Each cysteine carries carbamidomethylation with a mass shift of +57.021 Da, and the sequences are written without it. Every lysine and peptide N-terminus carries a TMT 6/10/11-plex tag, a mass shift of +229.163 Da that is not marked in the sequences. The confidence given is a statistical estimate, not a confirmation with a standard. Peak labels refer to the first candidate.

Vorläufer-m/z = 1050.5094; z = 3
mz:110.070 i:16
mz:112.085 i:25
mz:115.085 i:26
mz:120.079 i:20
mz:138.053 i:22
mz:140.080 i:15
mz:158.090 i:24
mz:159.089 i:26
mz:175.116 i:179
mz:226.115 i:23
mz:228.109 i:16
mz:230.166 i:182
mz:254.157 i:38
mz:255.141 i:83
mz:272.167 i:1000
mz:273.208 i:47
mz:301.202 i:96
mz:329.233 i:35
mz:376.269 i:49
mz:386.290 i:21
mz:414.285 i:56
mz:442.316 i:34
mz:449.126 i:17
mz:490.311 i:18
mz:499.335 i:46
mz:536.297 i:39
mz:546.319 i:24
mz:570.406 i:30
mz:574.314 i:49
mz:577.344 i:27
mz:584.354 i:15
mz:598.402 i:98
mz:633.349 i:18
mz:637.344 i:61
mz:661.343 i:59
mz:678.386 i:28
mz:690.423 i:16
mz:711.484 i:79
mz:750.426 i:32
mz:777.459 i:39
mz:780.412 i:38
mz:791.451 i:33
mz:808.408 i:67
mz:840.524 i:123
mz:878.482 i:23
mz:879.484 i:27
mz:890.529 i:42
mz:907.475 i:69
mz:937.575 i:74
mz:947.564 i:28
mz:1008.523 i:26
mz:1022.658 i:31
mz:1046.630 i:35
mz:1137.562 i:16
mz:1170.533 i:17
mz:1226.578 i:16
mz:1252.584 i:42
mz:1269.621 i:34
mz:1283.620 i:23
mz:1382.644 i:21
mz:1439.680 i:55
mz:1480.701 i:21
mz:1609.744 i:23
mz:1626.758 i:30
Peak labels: 272.167: y2+ | 230.166: cleaved tag | 175.116: y1+ | 301.202: b1+ | 255.141: y2-NH3+ | 907.475: b6+ | 808.408: b5+ | 661.343: b4+ | 414.285: b2+ | 1439.680: b23++ | 574.314: b3+ | 273.208: a1+ | 1252.584: b9+ | 254.157: y2-H2O+ | 780.412: a5+ | 879.484: a6+ | 1008.523: b7+ | 159.089: imm. W | 112.085: imm. R-NH3 | 546.319: a3+ | 158.090: y1-NH3+ | 1609.744: b12+ | 1480.701: b11+ | 386.290: a2+ | 120.079: imm. F | 633.349: a4+ | 1137.562: b8+ | 1226.578: b19++
Candidate peptides: {"ALCSFVTEDEVEWMRQAGLLTPDPR": "near certain, 99%"}
Modified residues: only the fixed ones; Elemental formula: C135[13C]4H218N35[15N]O43S2; Calculated mass: 3148.5524 Da; Error: -14.6 ppm; Intensity explained: 64%; Bonds covered: 14 of 24; Protein: Small ribosomal subunit protein uS9m (Mrps9, Q9D7N3); Species: Mus musculus; Measured neutral mass: 3148.506 Da; Stretches of unproven order: E10-V11, W13-L19, L20-D23

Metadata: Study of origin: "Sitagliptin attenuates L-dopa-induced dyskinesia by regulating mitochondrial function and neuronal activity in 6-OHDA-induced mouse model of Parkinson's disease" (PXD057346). Species sampled: Mus musculus. The sample: run type: fraction series; material: striatum; mixed conditions: vehicle + L-dopa and sitagliptin + L-dopa; fraction: fraction 03. The peptides come from proteins digested with trypsin. MS2 spectra: HCD, acquired on Orbitrap Exploris 240.